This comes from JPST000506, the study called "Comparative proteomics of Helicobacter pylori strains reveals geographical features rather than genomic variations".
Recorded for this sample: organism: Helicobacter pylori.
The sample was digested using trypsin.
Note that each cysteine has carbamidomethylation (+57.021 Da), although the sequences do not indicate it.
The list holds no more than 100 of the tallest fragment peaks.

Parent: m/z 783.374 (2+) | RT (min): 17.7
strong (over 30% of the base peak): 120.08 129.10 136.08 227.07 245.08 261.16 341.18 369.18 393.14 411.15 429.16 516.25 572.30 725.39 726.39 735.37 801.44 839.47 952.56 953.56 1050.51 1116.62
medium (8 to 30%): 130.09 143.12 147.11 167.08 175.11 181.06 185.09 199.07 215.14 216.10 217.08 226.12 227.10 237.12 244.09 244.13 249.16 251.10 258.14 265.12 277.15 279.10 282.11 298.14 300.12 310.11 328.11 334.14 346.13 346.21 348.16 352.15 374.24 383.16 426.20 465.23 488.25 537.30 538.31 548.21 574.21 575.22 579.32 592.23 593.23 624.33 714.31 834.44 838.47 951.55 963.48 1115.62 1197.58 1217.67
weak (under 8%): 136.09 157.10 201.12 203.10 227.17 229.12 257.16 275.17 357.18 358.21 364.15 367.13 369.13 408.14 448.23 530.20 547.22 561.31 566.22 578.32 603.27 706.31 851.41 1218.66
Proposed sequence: [Gln->pyro-Glu]-QSGIFSEVYPEAQK
Certainty: 0.99
Mods: cyclisation to pyroglutamate on the N-terminus; Chemical formula: C71H104N16O24; Monoisotopic mass: 1564.7409 Da; Bonds covered: 10 of 13; Taxon: Helicobacter pylori; Precursor neutral mass: 1564.733 Da
Explained peaks:
ion	m/z
a4	341.18
y5	572.30
immonium Y	136.08
b4	369.18
y6	735.37
y1-H2O	129.10
y9	1050.51
b5	516.25
immonium F	120.08
y1	147.11
b2	199.07
y3	346.21
y1-NH3	130.09
y7	834.44
internal PEA	298.14
y10	1197.58
y8	963.48
internal PEAQ	426.20
b2-H2O	181.06
y2-NH3	258.14
a5	488.25
b7-H2O	714.31
b4-NH3	352.15
b6	603.27
y2-H2O	257.16
y2	275.17
internal FSE	364.15